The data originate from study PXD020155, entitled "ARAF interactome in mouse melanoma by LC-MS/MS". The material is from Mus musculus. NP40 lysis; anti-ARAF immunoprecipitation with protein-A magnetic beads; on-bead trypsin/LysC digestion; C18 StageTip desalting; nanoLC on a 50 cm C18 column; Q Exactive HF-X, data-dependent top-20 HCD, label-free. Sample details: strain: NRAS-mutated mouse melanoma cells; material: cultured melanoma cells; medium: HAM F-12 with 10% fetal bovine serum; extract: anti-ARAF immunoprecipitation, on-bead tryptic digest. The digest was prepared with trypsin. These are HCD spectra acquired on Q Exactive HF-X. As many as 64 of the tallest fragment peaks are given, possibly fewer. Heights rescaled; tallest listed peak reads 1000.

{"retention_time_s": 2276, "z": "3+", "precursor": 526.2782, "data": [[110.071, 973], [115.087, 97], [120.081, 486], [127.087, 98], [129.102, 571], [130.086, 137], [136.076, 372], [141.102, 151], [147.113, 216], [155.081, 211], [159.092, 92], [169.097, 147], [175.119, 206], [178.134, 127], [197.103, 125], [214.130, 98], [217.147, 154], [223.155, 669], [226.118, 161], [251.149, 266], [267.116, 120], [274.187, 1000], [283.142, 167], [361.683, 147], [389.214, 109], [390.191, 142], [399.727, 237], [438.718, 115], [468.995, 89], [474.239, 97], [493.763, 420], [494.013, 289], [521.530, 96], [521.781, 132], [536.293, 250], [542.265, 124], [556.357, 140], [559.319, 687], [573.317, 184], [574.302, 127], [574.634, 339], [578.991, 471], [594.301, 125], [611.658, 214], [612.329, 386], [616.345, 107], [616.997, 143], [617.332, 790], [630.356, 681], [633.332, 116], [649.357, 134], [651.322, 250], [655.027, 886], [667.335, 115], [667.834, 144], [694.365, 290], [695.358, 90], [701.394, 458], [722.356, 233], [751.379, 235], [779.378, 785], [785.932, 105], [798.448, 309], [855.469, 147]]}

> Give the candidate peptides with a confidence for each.
GRPGPEGAGPAAGLDVR
Confidence: 99%
Also possible: none

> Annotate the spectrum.
y1 = 175.119, y2 = 274.187, y3 = 389.214, y5 = 559.319, y6 = 630.356, y7 = 701.394, y8 = 798.448, y8++ = 399.727, y9 = 855.469, b2 = 214.130, b6 = 594.301, b7 = 651.322, b8 = 722.356, b8++ = 361.683, b9 = 779.378, b9++ = 390.191, b10++ = 438.718, b11++ = 474.239, b2-NH3 = 197.103, a8 = 694.365, a9 = 751.379, int AGP = 226.118, int GAGP = 283.142

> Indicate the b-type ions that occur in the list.
b2, b6, b7, b8, b9, b10 and b11.